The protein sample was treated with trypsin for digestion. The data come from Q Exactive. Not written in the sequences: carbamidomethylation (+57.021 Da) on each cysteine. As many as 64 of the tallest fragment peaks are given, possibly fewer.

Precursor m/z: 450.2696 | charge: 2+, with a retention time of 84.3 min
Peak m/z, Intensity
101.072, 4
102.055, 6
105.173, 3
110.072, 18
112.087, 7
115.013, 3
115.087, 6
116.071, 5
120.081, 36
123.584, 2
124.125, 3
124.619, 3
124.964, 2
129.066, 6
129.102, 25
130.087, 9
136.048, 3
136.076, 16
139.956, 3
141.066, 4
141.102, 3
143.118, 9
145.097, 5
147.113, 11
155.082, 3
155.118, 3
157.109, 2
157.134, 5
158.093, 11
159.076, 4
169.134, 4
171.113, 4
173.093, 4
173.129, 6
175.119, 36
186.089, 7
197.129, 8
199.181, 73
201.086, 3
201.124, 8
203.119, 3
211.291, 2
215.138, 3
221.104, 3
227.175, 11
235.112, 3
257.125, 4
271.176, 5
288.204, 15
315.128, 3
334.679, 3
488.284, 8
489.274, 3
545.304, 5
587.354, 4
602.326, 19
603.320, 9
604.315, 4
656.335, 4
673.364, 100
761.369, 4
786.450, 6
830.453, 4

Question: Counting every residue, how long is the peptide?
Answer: 9 amino acid residues.

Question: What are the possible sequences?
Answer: LIAGGAELR, 99%

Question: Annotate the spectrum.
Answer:
m/z 101.072: AG-CO internal
m/z 102.055: Imm-E
m/z 112.087: Imm-R-NH3
m/z 129.066: AG internal
m/z 157.109: y1-H2O
m/z 158.093: y1-NH3
m/z 173.093: AE-CO internal
m/z 175.119: y1
m/z 186.089: AGG internal
m/z 199.181: a2
m/z 201.086: AE internal
m/z 227.175: b2
m/z 257.125: AGGA internal
m/z 271.176: y2-NH3
m/z 288.204: y2
m/z 315.128: GGAE internal
m/z 488.284: y4
m/z 545.304: y5
m/z 602.326: y6
m/z 656.335: y7-NH3
m/z 673.364: y7
m/z 786.450: y8

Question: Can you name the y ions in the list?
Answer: y1, y2, y4, y5, y6, y7 and y8.